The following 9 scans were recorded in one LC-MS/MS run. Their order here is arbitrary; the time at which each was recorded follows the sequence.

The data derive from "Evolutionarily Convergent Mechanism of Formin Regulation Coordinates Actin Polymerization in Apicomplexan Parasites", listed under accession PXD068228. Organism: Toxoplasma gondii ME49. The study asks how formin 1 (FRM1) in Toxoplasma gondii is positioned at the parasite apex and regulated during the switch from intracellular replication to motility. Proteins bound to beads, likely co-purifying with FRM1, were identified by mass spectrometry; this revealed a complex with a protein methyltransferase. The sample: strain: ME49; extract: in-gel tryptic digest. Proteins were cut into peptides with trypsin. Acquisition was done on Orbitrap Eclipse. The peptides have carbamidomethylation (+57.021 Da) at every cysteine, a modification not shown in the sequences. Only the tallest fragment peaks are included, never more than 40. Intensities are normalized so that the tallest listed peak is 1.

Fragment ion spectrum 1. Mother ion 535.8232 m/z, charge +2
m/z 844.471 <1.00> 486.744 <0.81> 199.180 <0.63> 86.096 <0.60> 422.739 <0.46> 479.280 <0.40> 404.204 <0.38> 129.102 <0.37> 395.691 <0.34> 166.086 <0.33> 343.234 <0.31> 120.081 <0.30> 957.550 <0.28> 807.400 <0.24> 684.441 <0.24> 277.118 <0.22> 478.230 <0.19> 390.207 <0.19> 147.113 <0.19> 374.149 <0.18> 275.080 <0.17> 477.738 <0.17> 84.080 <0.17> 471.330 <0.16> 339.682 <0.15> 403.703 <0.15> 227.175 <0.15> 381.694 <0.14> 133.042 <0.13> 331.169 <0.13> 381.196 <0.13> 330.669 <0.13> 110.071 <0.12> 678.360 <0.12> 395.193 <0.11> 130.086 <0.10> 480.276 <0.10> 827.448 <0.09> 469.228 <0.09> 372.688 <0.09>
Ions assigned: y1 147.113 | y3 343.234 | y4 471.330 | y6 684.441 | y7 844.471 | y7^2+ 422.739 | y8 957.550 | y8^2+ 479.280 | b2 227.175 | y1-H2O 129.102 | y1-NH3 130.086 | y7-NH3 827.448 | a2 199.180 | internal CN 275.080 | internal CNV 374.149 | immonium K-NH3 84.080 | immonium L/I 86.096 | immonium C(cam) 133.042
Interpretation: ILCNVKPVK
ID confidence: 0.99
Runners-up: nothing close
RT: 18.8 min

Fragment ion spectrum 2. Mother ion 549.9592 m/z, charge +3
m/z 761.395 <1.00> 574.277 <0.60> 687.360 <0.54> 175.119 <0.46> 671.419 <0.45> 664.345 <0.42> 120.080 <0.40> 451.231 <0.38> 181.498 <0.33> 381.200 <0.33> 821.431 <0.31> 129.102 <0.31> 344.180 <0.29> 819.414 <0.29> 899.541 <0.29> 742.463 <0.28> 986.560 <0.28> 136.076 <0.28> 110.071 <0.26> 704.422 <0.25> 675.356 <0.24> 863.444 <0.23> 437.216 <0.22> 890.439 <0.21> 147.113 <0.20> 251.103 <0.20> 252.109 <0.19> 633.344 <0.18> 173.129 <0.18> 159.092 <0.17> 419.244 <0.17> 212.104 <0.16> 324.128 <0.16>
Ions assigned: y1 175.119 | y3 451.231 | y5 664.345 | y6 761.395 | y6^2+ 381.200 | b3 324.128 | b4 437.216 | b5 574.277 | b6 687.360 | b6^2+ 344.180 | internal PN 212.104 | immonium H 110.071 | immonium F 120.080
Interpretation: ADHIHLVTPNVFER
ID confidence: 0.99
Runners-up: nothing close
RT: 60.4 min

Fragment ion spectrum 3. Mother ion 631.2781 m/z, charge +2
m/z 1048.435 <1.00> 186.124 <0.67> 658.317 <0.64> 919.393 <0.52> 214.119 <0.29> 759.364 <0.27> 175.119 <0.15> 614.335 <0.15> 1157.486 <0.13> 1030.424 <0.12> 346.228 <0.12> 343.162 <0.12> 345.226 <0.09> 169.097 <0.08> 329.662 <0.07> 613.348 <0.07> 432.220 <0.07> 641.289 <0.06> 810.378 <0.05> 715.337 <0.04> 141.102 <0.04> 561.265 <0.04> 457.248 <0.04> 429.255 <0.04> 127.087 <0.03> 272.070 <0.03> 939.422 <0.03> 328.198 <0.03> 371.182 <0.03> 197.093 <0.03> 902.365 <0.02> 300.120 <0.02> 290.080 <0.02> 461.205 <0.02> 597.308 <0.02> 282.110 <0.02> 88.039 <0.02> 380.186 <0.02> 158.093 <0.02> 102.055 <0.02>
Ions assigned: y1 175.119 | y3 432.220 | y4 561.265 | y5 658.317 | y5^2+ 329.662 | y6 759.364 | y6^2+ 380.186 | y7 919.393 | y8 1048.435 | b2 214.119 | b3 343.162 | y1-NH3 158.093 | y5-NH3 641.289 | y6-H2O^2+ 371.182 | y7-NH3 902.365 | y8-H2O 1030.424 | b2-NH3 197.093 | a2 186.124 | internal EC-H2O 272.070 | internal EC 290.080 | immonium E 102.055
Interpretation: NVECTPEQER
ID confidence: 0.99
Runners-up: nothing close
RT: 13.5 min

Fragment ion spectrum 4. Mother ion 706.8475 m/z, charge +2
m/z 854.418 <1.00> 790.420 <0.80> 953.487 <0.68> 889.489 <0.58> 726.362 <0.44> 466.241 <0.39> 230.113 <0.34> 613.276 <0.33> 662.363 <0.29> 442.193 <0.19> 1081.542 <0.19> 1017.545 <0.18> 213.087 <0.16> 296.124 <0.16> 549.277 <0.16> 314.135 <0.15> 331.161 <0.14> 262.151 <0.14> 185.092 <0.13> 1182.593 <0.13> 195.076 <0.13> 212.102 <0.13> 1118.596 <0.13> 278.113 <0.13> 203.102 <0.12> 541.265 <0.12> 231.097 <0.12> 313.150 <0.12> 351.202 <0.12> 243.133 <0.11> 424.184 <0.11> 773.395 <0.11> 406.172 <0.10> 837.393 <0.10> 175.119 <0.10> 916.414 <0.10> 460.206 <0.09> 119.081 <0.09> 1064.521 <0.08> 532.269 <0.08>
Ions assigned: y1 175.119 | y2 262.151 | y4 466.241 | y5 613.276 | y6 726.362 | y7 854.418 | y8 953.487 | y9 1081.542 | y10 1182.593 | b2 231.097 | b4 460.206 | y5-CH4SO 549.277 | y6-CH4SO 662.363 | y7-CH4SO 790.420 | y7-NH3 837.393 | y8-CH4SO 889.489 | y9-CH4SO 1017.545 | y9-NH3 1064.521 | y9-H2O^2+ 532.269 | y10-CH4SO 1118.596 | b2-H2O 213.087 | b3-H2O 314.135 | b4-H2O 442.193 | b5-H2O 541.265 | a2 203.102 | internal TQ-H2O 212.102 | internal TQ 230.113 | internal TTQ-H2O 313.150 | internal TTQ 331.161
Interpretation: ETTQVQLM[Oxidation]GFSR
ID confidence: 0.99
Runners-up: nothing close
RT: 49.2 min

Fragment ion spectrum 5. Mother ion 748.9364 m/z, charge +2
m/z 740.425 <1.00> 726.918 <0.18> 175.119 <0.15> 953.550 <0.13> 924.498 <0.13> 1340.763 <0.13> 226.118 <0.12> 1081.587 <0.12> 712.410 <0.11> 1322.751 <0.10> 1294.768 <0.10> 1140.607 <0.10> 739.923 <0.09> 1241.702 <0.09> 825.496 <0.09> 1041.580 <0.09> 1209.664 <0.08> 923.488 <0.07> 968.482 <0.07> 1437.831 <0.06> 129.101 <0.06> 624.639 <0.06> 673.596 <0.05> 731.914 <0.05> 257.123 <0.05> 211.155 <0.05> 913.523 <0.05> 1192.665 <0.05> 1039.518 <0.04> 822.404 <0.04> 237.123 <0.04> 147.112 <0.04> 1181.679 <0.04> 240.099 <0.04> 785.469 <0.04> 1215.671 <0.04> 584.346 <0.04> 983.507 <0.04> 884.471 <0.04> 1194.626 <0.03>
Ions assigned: y1 175.119 | y6 785.469 | y7 913.523 | y8 1041.580 | y10 1241.702 | y11 1340.763 | b5 584.346 | b6 712.410 | b7 825.496 | b8 953.550 | b10 1209.664 | b11 1322.751 | a10 1181.679 | p-H2O^2+ 739.923 | p-NH3^2+ 740.425 | internal QQ 257.123
Interpretation: RVTVQQLQQQIR
ID confidence: 0.99
Runners-up: nothing close
RT: 40.7 min

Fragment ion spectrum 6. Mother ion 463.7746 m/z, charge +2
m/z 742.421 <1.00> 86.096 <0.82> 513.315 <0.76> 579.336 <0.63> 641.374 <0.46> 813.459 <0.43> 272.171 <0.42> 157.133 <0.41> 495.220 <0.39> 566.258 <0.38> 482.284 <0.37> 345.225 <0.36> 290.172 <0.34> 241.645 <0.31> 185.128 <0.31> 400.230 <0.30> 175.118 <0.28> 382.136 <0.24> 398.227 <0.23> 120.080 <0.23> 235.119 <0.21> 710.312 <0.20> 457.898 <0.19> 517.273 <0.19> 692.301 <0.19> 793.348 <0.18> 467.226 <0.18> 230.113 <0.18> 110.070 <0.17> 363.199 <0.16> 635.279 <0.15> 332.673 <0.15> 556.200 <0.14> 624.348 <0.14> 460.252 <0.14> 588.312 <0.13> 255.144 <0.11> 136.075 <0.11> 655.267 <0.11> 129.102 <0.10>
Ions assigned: y1 175.118 | y2 272.171 | y3 400.230 | y4 513.315 | y5 641.374 | y6 742.421 | y7 813.459 | b2 185.128 | y2-NH3 255.144 | y5-NH3 624.348 | y6-NH3^2+ 363.199 | y7-H2O^2+ 398.227 | a2 157.133 | internal TQ 230.113 | immonium L/I 86.096
Interpretation: LATQLQPR
ID confidence: 0.99
Runners-up: nothing close
RT: 21.8 min

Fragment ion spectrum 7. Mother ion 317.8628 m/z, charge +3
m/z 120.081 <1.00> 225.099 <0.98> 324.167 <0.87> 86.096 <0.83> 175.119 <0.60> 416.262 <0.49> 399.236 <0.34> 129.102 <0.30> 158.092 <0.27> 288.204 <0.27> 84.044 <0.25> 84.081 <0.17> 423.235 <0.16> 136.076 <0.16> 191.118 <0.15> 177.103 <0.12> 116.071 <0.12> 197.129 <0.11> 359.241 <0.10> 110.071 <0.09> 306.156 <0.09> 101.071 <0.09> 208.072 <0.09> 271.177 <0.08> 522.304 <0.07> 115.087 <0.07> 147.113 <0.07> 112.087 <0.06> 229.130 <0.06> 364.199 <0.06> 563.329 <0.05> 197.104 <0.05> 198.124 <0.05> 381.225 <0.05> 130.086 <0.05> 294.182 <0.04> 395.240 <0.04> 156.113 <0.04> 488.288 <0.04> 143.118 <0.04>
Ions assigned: y1 175.119 | y2 288.204 | y3 416.262 | b2 225.099 | b3 324.167 | b4 423.235 | y1-NH3 158.092 | y2-NH3 271.177 | y3-NH3 399.236 | b3-H2O 306.156 | a2 197.104 | a4 395.240 | immonium Q-NH3 84.044 | immonium L/I 86.096 | immonium Q 101.071 | immonium H 110.071 | immonium R-NH3 112.087
Interpretation: SHVVLQLR
ID confidence: 0.99
Runners-up: nothing close
RT: 25.5 min

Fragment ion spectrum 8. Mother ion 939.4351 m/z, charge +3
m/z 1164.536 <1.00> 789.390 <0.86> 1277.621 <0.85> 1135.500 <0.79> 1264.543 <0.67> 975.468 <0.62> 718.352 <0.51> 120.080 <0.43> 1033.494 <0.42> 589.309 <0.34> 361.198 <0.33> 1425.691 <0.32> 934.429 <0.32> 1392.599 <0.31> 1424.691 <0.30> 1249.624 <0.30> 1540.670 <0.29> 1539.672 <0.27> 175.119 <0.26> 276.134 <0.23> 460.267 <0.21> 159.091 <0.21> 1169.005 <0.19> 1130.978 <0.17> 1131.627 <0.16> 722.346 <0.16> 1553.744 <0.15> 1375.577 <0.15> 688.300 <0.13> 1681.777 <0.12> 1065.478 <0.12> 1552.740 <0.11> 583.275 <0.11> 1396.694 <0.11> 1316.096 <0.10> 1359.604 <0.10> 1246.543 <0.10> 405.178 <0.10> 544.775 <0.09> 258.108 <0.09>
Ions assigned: y1 175.119 | y2 361.198 | y3 460.267 | y4 589.309 | y5 718.352 | y6 789.390 | y7 975.468 | y8 1135.500 | y9 1264.543 | y10 1392.599 | y11 1539.672 | b6 722.346 | b8 934.429 | b9 1033.494 | b10 1164.536 | b11 1277.621 | b12 1424.691 | b13 1552.740 | b14 1681.777 | y10-NH3 1375.577 | a11 1249.624 | a12 1396.694 | internal QE 258.108 | internal FQ 276.134 | internal FQE 405.178 | immonium F 120.080 | immonium W 159.091 | b12 isotope 1425.691 | y11 isotope 1540.670 | b13 isotope 1553.744
Interpretation: VSESYRPDVMIFQECWAEEVWR
ID confidence: 0.99
Runners-up: nothing close
RT: 105.0 min

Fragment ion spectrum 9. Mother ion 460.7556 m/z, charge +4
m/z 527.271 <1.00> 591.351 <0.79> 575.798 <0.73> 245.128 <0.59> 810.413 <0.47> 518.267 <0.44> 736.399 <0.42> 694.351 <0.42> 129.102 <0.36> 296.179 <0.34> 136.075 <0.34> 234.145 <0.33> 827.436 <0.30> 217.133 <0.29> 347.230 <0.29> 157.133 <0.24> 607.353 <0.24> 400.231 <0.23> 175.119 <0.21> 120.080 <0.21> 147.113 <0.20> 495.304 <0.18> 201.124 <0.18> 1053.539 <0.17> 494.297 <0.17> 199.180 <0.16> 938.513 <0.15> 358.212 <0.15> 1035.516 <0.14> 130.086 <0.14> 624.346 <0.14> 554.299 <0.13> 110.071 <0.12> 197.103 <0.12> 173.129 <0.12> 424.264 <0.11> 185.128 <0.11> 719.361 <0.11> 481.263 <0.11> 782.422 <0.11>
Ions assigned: y1 147.113 | y2 234.145 | y3 347.230 | y4 494.297 | y5 591.351 | y5^2+ 296.179 | b4 424.264 | b5 495.304 | b6 624.346 | b8 810.413 | b9 938.513 | b10 1053.539 | b10^2+ 527.271 | b11^2+ 575.798 | y1-H2O 129.102 | y1-NH3 130.086 | b2-NH3 197.103 | b10-H2O 1035.516 | b10-H2O^2+ 518.267 | a8 782.422 | internal LA-CO 157.133 | internal IS-CO 173.129 | internal LA 185.128 | internal IS 201.124 | internal PF-CO 217.133 | internal PF 245.128 | internal PFI 358.212 | immonium F 120.080
Interpretation: GRPLAEGEKDPVPFISK
ID confidence: 0.99
Runners-up: nothing close
RT: 49.4 min